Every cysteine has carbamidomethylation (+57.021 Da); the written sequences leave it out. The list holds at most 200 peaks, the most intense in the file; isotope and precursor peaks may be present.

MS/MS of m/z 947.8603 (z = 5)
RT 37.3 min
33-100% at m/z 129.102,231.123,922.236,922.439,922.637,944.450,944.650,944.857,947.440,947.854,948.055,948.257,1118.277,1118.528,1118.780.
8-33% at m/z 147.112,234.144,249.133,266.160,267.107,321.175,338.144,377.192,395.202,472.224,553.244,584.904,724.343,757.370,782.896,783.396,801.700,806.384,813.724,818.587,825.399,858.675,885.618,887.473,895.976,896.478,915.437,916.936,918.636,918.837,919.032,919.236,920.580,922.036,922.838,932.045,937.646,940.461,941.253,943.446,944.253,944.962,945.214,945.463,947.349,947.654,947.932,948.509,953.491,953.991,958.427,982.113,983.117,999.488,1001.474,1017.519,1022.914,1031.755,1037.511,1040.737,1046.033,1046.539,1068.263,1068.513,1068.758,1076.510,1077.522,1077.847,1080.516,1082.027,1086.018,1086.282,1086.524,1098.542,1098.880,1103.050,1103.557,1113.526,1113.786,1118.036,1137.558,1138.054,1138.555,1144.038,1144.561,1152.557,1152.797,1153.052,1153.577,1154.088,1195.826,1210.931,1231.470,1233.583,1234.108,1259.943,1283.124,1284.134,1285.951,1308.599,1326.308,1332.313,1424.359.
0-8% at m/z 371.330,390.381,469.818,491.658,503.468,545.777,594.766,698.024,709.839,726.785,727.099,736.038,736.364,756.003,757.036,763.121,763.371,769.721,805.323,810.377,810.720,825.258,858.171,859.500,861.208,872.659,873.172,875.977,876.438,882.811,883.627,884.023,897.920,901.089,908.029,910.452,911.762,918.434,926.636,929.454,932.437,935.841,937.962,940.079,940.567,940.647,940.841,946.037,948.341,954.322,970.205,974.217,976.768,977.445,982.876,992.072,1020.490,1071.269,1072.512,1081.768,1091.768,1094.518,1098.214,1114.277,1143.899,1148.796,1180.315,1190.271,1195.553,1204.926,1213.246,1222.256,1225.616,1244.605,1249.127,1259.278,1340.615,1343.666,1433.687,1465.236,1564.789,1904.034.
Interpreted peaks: 948.055 parent^5+ M+1; 947.854 parent^5+; 944.650 parent-17^5+ M+1; 948.257 parent^5+ M+2; 922.439 y39^5+ M+1; 922.236 y39^5+; 922.637 y39^5+ M+2; 129.102 y1-18; 944.450 parent-17^5+; 944.857 parent-17^5+ M+2; 321.175 y3; 1086.018 b18^2+; 943.446 y8; 1144.561 y20-18^2+; 944.253 parent-18^5+; 266.160 b2; 958.427 b8; 782.896 y13^2+; 783.396 y13^2+ M+1; 1098.542 y28^3+; 1046.033 y18^2+; 953.991 y16^2+ M+1; 1153.577 y20^2+; 1308.599 y11; 1086.524 b18^2+ M+1; 1103.557 y19^2+ M+1; 1103.050 y19^2+; 1080.516 y9; 953.491 y16^2+; 895.976 y15^2+; 896.478 y15^2+ M+1; 338.144 int. HEA; 1046.539 y18^2+ M+1; 472.224 y8^2+; 249.133 b2-17; 806.384 y7; 887.473 y15-17^2+; 1037.511 y18-17^2+; 395.202 b3; 377.192 b3-18; 1098.880 y28^3+ M+1; 147.112 y1; 234.144 y2; 553.244 b9^2+; 1017.519 y17^2+; 1154.088 y20^2+ M+1; 1259.943 y32^3+; 757.370 b19^3+; 1210.931 y31^3+; 1233.583 y21^2+; 1283.124 y22^2+; 724.343 b18^3+; 825.399 b7-18; 922.838 y39^5+ M+3; 594.766 b10-18^2+; 932.437 y24^3+; 1340.615 y23^2+; 709.839 y12-18^2+; 1564.789 y13
Suggested sequence: KHEAFETDFTVHKDRVN[Deamidated]DVCTNGQDLIKKNNHHEENISSK, 85%; KHEAFETDFTVHKDRVNDVCTNGQDLIKKNNHHEENISSK at M+1, 10%
Modified residues: deamidation on N17 | Formula: C200H312N62O70S | Theoretical neutral mass: 4734.2481 Da | Cleavages seen: 24 of 39 | Precursor neutral mass: 4734.265 Da | Stretches of unproven order: A4-D8, T10-H12, K13-V16, E34-I37

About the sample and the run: Organism(s): Homo sapiens. The sample: clinical group: histologically normal; time: fetal; material: liver; extract: basic reversed-phase peptide fractionation; method: basic reversed-phase fractionation, LTQ Orbitrap Elite; fraction: 02. Proteolytic enzyme: trypsin. The peptide ions were fragmented by HCD.